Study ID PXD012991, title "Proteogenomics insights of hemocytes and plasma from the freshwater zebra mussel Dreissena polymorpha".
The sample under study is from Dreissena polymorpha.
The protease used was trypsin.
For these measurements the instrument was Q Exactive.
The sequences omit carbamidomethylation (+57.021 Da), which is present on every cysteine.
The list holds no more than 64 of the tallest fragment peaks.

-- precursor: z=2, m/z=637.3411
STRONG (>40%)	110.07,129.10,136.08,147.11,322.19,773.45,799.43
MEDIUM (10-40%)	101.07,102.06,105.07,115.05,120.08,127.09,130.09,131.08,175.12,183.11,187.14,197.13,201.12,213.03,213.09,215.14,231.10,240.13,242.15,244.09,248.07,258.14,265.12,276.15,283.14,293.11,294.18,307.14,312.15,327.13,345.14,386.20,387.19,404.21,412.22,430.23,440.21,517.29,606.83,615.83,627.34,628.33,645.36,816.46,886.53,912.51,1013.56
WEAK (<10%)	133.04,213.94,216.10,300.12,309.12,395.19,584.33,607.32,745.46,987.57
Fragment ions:
ion	m/z
y1+	147.11
y2+	276.15
y3+	404.21
y4+	517.29
y5+	645.36
y6+	816.46
b2+	115.05
b3+	244.09
b4+	345.14
y1-H2O+	129.10
y1-NH3+	130.09
y2-H2O+	258.14
y3-H2O+	386.20
y3-NH3+	387.19
y5-H2O+	627.34
y6-NH3+	799.43
y7-NH3+	912.51
y8-NH3+	1013.56
b4-H2O+	327.13
b5-H2O+	440.21
a3+	216.10
prec-H2O++	628.33
imm. Q	101.07
imm. E	102.06
Peptide: GGETIK[Carbamyl]QLQEK
Posterior probability: 90%
Competing matches: none in contention
Calculated monoisotopic mass: 1272.6674 Da | Explained intensity: 47% | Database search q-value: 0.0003